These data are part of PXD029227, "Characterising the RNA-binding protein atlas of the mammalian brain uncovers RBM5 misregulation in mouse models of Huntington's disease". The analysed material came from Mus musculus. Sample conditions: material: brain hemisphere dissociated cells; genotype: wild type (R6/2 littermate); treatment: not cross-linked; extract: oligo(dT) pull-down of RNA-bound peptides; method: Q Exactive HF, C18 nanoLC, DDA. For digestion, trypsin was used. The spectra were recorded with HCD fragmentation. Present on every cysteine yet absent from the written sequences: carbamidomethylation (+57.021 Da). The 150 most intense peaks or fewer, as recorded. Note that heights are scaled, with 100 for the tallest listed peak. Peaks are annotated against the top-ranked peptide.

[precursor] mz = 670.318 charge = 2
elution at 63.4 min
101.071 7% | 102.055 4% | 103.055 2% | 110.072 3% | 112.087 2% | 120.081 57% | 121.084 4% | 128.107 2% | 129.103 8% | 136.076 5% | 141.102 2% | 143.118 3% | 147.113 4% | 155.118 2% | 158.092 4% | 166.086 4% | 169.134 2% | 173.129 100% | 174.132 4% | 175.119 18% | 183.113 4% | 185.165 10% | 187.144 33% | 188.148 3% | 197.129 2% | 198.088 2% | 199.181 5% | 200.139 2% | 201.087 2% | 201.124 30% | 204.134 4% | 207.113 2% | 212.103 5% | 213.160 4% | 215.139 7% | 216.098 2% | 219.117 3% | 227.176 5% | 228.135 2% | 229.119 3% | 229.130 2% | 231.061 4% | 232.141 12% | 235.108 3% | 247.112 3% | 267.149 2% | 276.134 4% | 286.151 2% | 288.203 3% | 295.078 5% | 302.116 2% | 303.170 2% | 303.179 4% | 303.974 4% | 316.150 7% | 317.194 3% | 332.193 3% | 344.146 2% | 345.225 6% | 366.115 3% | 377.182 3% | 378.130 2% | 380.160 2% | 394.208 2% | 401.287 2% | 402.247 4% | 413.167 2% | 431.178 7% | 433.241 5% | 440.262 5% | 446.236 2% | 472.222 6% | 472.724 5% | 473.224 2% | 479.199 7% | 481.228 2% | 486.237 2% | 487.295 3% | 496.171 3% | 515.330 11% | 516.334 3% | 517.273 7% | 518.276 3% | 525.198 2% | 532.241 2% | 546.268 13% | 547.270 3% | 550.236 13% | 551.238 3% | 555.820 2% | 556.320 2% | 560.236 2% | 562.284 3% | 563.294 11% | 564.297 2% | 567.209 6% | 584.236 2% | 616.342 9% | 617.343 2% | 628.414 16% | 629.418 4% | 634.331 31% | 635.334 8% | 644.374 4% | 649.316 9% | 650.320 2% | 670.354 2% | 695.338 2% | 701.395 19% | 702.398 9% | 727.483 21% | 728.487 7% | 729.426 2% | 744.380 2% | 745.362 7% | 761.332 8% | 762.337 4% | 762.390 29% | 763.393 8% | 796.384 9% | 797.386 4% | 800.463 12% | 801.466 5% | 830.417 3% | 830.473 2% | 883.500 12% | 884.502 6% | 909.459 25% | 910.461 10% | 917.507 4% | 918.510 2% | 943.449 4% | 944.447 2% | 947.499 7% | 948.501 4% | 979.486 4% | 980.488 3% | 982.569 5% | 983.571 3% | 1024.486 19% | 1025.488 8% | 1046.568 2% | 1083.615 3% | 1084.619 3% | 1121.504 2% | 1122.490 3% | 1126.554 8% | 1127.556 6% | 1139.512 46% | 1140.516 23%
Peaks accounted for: 101.071: Imm-Q, 112.087: Imm-R-NH3, 120.081: Imm-F, 121.084: Imm-F M+1, 158.092: y1-NH3, 173.129: a2, 174.132: a2 M+1, 175.119: y1, 183.113: b2-H2O, 201.124: b2, 229.119: internal LD, 231.061: internal DD, 232.141: y2, 276.134: internal FQ, 316.150: b3, 344.146: internal LDD, 345.225: y3, 378.130: internal DDF, 413.167: b4-H2O, 431.178: b4, 546.268: y4-NH3, 547.270: y4-NH3 M+1, 560.236: b5-H2O, 563.294: y4, 564.297: y4 M+1, 634.331: y5, 635.334: y5 M+1, 745.362: y6-NH3, 762.390: y6, 763.393: y6 M+1, 909.459: y7, 910.461: y7 M+1, 1024.486: y8, 1025.488: y8 M+1, 1121.504: y9-H2O, 1122.490: y9-NH3, 1139.512: y9, 1140.516: y9 M+1
Best candidate: SLDDFQAW(+31.99)LGR
Estimated confidence: 90%
Monoisotopic mass: 1338.6204 Da; Explained intensity: 50%; Bonds covered: 9 of 10; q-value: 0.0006; Protein's organism: Mus musculus; Residues whose order the peaks leave open: S1-L2